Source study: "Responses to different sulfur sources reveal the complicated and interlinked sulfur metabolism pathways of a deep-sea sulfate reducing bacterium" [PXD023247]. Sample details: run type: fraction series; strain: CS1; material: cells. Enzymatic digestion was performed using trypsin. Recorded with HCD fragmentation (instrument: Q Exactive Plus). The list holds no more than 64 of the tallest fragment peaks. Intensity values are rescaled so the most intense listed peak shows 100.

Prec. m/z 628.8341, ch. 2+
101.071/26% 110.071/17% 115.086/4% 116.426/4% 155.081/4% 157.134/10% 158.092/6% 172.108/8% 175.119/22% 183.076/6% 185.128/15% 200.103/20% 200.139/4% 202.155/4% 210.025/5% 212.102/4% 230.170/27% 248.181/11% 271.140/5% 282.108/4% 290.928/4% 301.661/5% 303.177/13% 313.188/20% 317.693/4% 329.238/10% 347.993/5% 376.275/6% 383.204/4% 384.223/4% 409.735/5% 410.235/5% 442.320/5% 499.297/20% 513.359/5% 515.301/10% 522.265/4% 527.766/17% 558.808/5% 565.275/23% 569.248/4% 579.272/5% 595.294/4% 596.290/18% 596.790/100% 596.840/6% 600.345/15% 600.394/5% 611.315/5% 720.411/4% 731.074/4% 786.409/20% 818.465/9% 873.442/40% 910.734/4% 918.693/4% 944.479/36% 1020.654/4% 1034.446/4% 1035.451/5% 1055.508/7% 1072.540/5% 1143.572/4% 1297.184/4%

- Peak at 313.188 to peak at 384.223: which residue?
  Observed 71.035, residue mass 71.037, matched to alanine (A).

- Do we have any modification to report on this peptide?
  No, nothing to report.

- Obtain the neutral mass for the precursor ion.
  The neutral mass is 1255.654 Da, from (m/z − 1.00728) × 2.

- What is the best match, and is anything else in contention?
  IAQASGETPAGVR
Reliability: 99%
Lower-ranked matches: none found

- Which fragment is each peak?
  101.071 is Q immonium | 157.134 is a2 | 158.092 is y1-NH3 | 175.119 is y1 | 185.128 is b2 | 271.140 is internal AQA | 313.188 is b3 | 384.223 is b4 | 499.297 is y5 | 527.766 is y11-H2O++ | 600.345 is y6 | 786.409 is y8 | 873.442 is y9 | 944.479 is y10 | 1055.508 is y11-NH3 | 1072.540 is y11 | 1143.572 is y12

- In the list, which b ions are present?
  b2, b3 and b4.

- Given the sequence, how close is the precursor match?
  The computed m/z is 628.8333; the error is therefore +1.3 ppm.

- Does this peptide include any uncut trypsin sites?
  No missed sites.

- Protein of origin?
  Nodulation protein B (E8L03_01855, A0ABX6NCE9), residues 327 to 339 (not unique: other genes encoding it, 1).